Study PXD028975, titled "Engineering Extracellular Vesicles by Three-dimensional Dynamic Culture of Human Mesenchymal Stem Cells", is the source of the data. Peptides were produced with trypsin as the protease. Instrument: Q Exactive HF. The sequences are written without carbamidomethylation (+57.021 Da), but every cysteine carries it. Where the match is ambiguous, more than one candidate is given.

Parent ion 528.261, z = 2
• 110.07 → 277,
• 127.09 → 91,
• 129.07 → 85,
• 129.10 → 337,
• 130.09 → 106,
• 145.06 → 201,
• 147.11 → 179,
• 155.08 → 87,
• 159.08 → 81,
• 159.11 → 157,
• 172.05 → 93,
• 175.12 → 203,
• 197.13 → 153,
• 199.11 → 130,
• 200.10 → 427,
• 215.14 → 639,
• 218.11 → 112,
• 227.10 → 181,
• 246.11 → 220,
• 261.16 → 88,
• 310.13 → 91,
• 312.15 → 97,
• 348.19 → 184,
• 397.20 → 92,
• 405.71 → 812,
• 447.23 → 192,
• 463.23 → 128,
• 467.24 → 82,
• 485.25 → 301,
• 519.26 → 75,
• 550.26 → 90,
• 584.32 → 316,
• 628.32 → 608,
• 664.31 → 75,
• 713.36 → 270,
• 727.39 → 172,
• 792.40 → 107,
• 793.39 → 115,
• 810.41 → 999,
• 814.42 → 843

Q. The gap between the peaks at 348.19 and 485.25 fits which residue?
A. Spacing 137.06 -> histidine (H), residue mass 137.06.

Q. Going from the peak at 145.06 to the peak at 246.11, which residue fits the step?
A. The separation is 101.05, consistent with threonine (T) at residue mass 101.05.

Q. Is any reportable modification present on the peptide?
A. No.

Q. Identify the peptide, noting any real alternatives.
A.
1) SGTPEVHSNK [99%]

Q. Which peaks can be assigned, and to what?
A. 110.07: Imm-H, 129.10: y_1-H2O, 130.09: y_1-NH3, 145.06: b_2, 147.11: y_1, 159.08: int. GT, 199.11: int. TP, 218.11: a_3, 227.10: int. PE, 246.11: b_3, 261.16: y_2, 348.19: y_3, 397.20: y_7-NH3++, 405.71: y_7++, 447.23: y_8-H2O++, 463.23: int. PEVH, 467.24: y_4-H2O, 485.25: y_4, 519.26: precursor-H2O++, 550.26: int. PEVHS, 584.32: y_5, 664.31: int. PEVHSN, 713.36: y_6, 792.40: y_7-H2O, 793.39: y_7-NH3, 810.41: y_7